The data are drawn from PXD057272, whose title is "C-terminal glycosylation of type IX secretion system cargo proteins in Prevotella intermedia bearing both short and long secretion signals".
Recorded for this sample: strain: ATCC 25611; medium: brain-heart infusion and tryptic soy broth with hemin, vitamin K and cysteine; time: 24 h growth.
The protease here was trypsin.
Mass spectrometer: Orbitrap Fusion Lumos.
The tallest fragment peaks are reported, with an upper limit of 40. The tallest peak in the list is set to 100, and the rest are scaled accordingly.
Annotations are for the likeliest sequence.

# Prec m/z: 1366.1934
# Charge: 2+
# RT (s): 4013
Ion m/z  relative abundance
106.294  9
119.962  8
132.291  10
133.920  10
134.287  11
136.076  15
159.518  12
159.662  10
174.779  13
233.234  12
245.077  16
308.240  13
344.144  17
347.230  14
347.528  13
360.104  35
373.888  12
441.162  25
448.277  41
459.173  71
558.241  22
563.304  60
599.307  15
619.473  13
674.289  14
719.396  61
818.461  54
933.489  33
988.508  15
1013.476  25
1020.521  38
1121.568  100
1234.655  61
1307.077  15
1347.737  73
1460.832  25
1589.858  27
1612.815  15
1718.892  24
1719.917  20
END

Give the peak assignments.
ion	m/z
y3	347.23
y4	448.28
y5	563.30
y7	719.40
y8	818.46
y9	933.49
y10	1020.52
y11	1121.57
y12	1234.66
y13	1347.74
y14	1460.83
y15	1589.86
y16	1718.89
b4	459.17
b5	558.24
b9	1013.48
b4-H2O	441.16
internal DE	245.08
internal DEV	344.14
internal DDE	360.10

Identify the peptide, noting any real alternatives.
VDDEVLDNLEEILITSDVGVDTTVK
Reliability: 0.99

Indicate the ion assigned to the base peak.
Ion y11 is the peak at m/z 1121.568: the last 11 residues (TSDVGVDTTVK), charge 1+.

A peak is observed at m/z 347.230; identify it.
The peak at m/z 347.230 is assigned to y3, which represents the last 3 residues (TVK), charge 1+.

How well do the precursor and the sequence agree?
Theoretical m/z = 1366.1922, thus error = +0.9 ppm.